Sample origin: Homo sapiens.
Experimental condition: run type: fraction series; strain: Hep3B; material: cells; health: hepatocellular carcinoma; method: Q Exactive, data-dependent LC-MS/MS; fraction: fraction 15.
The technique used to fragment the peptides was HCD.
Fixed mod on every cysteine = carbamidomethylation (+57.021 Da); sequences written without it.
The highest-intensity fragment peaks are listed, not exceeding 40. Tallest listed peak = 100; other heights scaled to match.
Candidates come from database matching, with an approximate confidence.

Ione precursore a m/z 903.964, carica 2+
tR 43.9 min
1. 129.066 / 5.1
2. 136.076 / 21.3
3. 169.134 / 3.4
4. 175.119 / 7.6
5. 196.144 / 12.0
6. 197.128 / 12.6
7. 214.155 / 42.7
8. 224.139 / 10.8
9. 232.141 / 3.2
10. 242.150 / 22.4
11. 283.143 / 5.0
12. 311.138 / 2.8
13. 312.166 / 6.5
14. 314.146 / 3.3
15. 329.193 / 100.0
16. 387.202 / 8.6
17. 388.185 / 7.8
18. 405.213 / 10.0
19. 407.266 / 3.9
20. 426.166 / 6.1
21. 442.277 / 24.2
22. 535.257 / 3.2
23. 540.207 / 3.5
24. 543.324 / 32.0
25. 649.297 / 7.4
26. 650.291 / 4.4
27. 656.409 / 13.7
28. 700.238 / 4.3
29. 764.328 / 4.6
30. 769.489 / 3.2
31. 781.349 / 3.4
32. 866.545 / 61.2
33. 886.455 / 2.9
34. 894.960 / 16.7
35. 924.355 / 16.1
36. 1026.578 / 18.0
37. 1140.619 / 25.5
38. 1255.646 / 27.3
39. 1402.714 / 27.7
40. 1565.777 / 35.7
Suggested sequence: QIYFDNCPLLTIPGR
Confidence in the match: 99%
Modifications: only the fixed ones; Chemical formula: C82H127N21O23S; Protein: ATP-dependent RNA helicase DHX15 (DHX15, O43143)
Matched peaks: 329.193 = y3 | 866.545 = y8 | 214.155 = a2 | 1565.777 = y13 | 543.324 = y5 | 1402.714 = y12 | 1255.646 = y11 | 1140.619 = y10 | 442.277 = y4 | 242.150 = b2 | 136.076 = Imm-Y | 1026.578 = y9 | 894.960 = precursor-H2O^2+ | 924.355 = b7-NH3 | 656.409 = y6 | 224.139 = b2-H2O | 405.213 = b3 | 387.202 = b3-H2O | 388.185 = b3-NH3 | 175.119 = y1 | 649.297 = b5-H2O | 312.166 = y3-NH3 | 426.166 = internal YFD | 283.143 = internal YF-CO | 764.328 = b6-NH3 | 540.207 = internal YFDN | 781.349 = b6 | 535.257 = b4-NH3 | 769.489 = y7 | 232.141 = y2 | 311.138 = internal YF